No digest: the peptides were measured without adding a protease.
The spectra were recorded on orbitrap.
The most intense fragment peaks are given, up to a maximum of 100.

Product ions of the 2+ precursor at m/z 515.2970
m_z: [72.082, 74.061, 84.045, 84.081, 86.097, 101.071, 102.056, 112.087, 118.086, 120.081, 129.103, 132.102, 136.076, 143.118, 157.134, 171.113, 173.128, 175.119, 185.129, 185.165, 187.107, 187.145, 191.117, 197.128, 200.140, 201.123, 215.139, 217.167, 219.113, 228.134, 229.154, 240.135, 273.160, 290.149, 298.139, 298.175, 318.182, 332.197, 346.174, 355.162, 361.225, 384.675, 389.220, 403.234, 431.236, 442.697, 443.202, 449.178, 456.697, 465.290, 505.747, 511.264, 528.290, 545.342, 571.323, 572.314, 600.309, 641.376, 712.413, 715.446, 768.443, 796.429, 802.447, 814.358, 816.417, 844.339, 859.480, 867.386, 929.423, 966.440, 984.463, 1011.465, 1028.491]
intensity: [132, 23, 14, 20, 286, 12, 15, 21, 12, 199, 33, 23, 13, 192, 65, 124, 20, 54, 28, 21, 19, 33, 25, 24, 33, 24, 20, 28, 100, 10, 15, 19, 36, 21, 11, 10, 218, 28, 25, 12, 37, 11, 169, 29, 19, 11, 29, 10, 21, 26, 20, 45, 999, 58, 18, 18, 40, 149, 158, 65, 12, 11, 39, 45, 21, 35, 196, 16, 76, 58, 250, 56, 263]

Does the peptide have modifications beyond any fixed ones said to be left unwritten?
Nope.

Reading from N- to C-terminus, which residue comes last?
Arginine [R].

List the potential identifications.
#1 AVFAIPAANR - 99%

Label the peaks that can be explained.
imm. V 72.082, imm. L/I 86.097, imm. R-NH3 112.087, imm. F 120.081, a2 143.118, internal AI-CO 157.134, b2 171.113, y1 175.119, internal AI 185.129, internal FA-CO 191.117, internal FA 219.113, internal PAA 240.135, b3 318.182, internal FAI 332.197, a4 361.225, b4 389.220, y4 431.236, y5-NH3 511.264, y5 528.290, y6 641.376, y7 712.413, y8 859.480

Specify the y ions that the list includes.
y1, y4, y5, y6, y7 and y8.

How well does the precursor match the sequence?
Calculated m/z 515.2956 implies an error of +2.7 ppm.

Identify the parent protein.
UPF0606 protein KIAA1549L (KIAA1549L, Q6ZVL6), residues 1711 to 1720.

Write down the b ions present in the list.
b2, b3 and b4.